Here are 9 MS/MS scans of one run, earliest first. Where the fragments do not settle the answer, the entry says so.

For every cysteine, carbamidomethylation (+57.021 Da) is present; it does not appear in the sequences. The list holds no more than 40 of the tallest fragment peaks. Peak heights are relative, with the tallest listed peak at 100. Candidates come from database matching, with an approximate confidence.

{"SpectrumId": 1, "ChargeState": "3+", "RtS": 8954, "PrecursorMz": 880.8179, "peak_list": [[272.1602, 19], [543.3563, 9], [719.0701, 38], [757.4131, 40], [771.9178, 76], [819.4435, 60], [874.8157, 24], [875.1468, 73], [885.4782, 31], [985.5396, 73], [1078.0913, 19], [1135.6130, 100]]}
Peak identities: y5 (543.3563), y14^2 (771.9178), y16^2 +NI (885.4782), y20^2 (1078.0913), y21^2 +N(deam) (1135.6130), b3 +AIS (272.1602), b10 (985.5396), y15-H2O^2 (819.4435), p-H2O^3 (874.8157), p-NH3^3 (875.1468)
Best hit: AISVN(deam)GKTVNIPSYQVRPGDVVAVR
Probability correct: 0.90
Other candidates: n/a
PTMs: deamidation on N5; Taxon: Pseudomonas putida; Order not fixed by the main ion series: A1-S3, G6-V9, P12-D20, V21-R25

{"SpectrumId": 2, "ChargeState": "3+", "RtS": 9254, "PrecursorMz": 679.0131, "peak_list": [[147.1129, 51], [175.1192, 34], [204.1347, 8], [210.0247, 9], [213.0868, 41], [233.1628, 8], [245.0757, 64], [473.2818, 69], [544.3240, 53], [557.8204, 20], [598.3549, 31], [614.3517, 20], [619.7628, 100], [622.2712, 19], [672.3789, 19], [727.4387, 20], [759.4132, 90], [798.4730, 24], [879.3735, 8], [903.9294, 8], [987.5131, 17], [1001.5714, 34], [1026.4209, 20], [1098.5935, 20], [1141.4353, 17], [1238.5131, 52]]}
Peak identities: y1 +R (175.1192), y4 +GLQ (473.2818), y5 +A (544.3240), y6 +Q (672.3789), y7 +S (759.4132), y9 +DL (987.5131)
Best hit: VNGVEAYAATADLSQAGLQR isolated at M+1
Probability correct: 0.85
Other candidates: VN(deam)GVEAYAATADLSQAGLQR (confidence 0.05)
PTMs: none; Taxon: Pseudomonas putida; Order not fixed by the main ion series: V1-A11, D12-L13, G17-Q19

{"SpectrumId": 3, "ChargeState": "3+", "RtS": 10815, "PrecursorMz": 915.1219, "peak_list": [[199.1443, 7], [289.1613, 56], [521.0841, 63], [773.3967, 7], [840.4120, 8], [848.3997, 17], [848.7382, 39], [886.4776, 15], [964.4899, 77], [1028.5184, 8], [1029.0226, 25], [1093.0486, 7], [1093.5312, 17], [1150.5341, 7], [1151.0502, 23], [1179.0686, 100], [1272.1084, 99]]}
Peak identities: y2 +NR (289.1613), y7 (773.3967), y8 +L (886.4776), y17^2 (964.4899), y18^2 +Q (1028.5184), y19^2 +E (1093.0486), y20^2 +D (1150.5341), y21^2 +G (1179.0686), y22^2 +W (1272.1084), b2 +VV (199.1443), y18^2 M+1 (1029.0226)
Best hit: VVWGDEQGCEQLRQGLLAQVADNR isolated at M+2
Probability correct: 0.90
Other candidates: n/a
PTMs: only the fixed ones; Taxon: Pseudomonas putida; Order not fixed by the main ion series: G8-L16, A18-D22, N23-R24

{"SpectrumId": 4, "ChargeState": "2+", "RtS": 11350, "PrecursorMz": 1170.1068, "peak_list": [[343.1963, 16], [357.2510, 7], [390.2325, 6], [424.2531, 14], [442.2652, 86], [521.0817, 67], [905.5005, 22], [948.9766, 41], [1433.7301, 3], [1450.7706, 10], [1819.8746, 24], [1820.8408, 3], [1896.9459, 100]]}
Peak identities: y4 (390.2325), y9 (905.5005), y14 (1450.7706), y18 (1896.9459), y18^2 (948.9766), b3 +DVK (343.1963), b4 +V (442.2652), b4-H2O (424.2531)
Best hit: DVKVPGYEQGNFVGPTLFSGVK isolated at M+1
Probability correct: 0.60
Other candidates: n/a

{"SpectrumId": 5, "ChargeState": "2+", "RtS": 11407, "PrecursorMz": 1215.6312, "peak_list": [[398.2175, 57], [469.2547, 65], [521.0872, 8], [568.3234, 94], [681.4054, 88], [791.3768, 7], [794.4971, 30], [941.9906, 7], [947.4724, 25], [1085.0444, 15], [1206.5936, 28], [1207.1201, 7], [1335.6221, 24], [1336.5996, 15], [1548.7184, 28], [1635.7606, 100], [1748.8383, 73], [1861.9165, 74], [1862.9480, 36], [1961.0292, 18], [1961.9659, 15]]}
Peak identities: y7 (791.3768), y9 +GV (947.4724), y11 +QM (1206.5936), y12 +E (1335.6221), y14 +NV (1548.7184), y15 +S (1635.7606), y16 +L (1748.8383), y17 +L (1861.9165), y18 +V (1961.0292), y20^2 +HA (1085.0444), b3 +IFH (398.2175), b4 +A (469.2547), b5 +V (568.3234), b6 +L (681.4054), b7 +L (794.4971)
Best hit: IFHAVLLSNVEQMGVTTDDIAR isolated at M+1
Probability correct: 0.99
Other candidates: n/a
PTMs: none; Taxon: Pseudomonas putida; Order not fixed by the main ion series: I1-F2, N9-V10, Q12-M13, G14-V15, T16-R22

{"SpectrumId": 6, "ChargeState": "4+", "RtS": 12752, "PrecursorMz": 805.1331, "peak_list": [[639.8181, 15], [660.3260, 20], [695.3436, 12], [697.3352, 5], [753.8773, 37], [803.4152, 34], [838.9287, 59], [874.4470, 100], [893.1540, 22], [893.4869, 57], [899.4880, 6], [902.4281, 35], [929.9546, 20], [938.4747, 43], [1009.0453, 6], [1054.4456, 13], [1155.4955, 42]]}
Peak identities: y10^2 (639.8181), y11^2 +D (697.3352), y12^2 +I (753.8773), y13^2 +V (803.4152), y14^2 +A (838.9287), y15^2 +A (874.4470), y16^2 +Q (938.4747), b5 (695.3436), b8 +DED (1054.4456), b9 +T (1155.4955), y16-NH3^2 (929.9546)
Best hit: RDFYIDEDTWQAAVIDQYDGRGQLWR isolated at M+1
Probability correct: 0.90
Other candidates: n/a
PTMs: none; Taxon: Pseudomonas putida; Order not fixed by the main ion series: R1-I5, D6-D8, Q17-R26

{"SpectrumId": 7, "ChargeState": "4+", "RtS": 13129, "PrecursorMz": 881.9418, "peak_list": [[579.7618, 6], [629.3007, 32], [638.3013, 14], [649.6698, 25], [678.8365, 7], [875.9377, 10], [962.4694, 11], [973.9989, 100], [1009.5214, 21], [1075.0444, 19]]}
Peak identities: y14^2 (875.9377), y16^2 +PV (973.9989), y16^3 (649.6698), y17^2 +A (1009.5214), y18^2 +M (1075.0444), b9 (962.4694), b12^2 +PES (638.3013), b12-H2O^2 (629.3007), b13-H2O^2 (678.8365)
Best hit: VPMEHPLGTPESVMAPVEQNFEQIRPFLSDK isolated at M+2
Probability correct: 0.60
Other candidates: n/a

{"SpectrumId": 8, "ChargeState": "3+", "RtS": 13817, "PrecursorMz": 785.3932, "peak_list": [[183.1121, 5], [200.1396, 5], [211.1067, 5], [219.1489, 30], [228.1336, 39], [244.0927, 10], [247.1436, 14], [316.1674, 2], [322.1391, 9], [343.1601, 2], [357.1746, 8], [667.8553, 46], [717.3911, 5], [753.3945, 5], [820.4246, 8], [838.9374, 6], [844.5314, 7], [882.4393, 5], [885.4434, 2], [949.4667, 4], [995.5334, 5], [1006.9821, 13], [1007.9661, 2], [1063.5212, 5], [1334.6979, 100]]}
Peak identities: y15^2 (820.4246), y17^2 +EE (949.4667), y18^2 +D (1006.9821), y19^2 +L (1063.5212), b2 +LN (228.1336), b2-NH3 (211.1067), a2 (200.1396), int. NLD (343.1601)
Best hit: LNLDEESASDDLHAVFSHLLK isolated at M+1
Probability correct: 0.60
Other candidates: n/a

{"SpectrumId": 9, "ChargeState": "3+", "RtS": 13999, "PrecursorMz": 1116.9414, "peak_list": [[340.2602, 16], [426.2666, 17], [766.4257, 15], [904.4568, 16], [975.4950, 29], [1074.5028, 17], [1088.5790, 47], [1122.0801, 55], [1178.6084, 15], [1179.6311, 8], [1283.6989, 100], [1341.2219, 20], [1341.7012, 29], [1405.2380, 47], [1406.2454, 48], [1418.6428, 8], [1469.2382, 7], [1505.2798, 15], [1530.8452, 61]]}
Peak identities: y15 (1530.8452), y22^2 (1122.0801), y23^2 +I (1178.6084), y25^2 +PL (1283.6989), y26^2 +D (1341.2219), y28^2 +GA (1405.2380), y29^2 +Q (1469.2382), b3 +LLL (340.2602)
Best hit: LLLAQGADPLIANDNGQLPIAGAAFKGDLAMIR isolated at M+1
Probability correct: 0.80
Other candidates: LLLAQ(deam)GADPLIANDNGQLPIAGAAFKGDLAMIR (confidence 0.10)
Taxon: Pseudomonas putida

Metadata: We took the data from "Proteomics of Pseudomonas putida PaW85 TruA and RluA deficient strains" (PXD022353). The sample comes from Pseudomonas putida KT2440. Sample details: strain: PaW85 (KT2440 isogenic); material: whole cells; genotype: truA deletion; medium: M9 glucose + casamino acids; time: mid-log phase. Proteolysis was carried out with trypsin. The peptides were measured on LTQ Orbitrap XL.